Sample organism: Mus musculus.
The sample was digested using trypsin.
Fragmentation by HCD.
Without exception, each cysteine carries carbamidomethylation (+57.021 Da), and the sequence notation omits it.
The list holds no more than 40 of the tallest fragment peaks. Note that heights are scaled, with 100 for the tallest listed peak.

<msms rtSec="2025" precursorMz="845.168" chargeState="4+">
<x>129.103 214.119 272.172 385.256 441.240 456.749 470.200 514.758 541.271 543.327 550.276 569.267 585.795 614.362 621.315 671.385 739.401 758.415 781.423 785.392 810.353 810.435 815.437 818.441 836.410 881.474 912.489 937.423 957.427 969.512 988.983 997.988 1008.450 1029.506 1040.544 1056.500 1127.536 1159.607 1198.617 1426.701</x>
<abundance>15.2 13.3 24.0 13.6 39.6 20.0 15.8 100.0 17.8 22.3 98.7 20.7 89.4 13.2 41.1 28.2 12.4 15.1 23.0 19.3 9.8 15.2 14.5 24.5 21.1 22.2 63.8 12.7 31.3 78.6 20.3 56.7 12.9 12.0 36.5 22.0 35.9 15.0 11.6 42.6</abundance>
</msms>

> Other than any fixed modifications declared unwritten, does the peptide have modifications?
Yes - acetylation on the N-terminus and oxidation on M10.

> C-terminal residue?
R = arginine.

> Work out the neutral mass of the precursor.
Take the m/z, subtract 1.00728, multiply what remains by 4, and you get 3376.643 Da.

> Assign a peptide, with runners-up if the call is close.
[Acetyl]-AASKPIEAAM[Oxidation]AAAAAPGSGNGVGGGGGTAGPGSGAGTLPR (high)

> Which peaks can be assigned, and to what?
| m/z | ion |
|---|---|
| 272.172 | y2 |
| 385.256 | y3 |
| 543.327 | y5 |
| 614.362 | y6 |
| 671.385 | y7 |
| 758.415 | y8 |
| 815.437 | y9 |
| 912.489 | y10 |
| 456.749 | y10 2+ |
| 969.512 | y11 |
| 1040.544 | y12 |
| 1198.617 | y14 |
| 1426.701 | y18 |
| 997.988 | y25 2+ |
| 739.401 | b7 |
| 810.435 | b8 |
| 881.474 | b9 |
| 441.240 | b9 2+ |
| 514.758 | b10 2+ |
| 550.276 | b11 2+ |
| 585.795 | b12 2+ |
| 621.315 | b13 2+ |
| 988.983 | y25-H2O 2+ |
| 541.271 | b11-H2O 2+ |
| 214.119 | internal AAA |
| 470.200 | internal PGSGNG |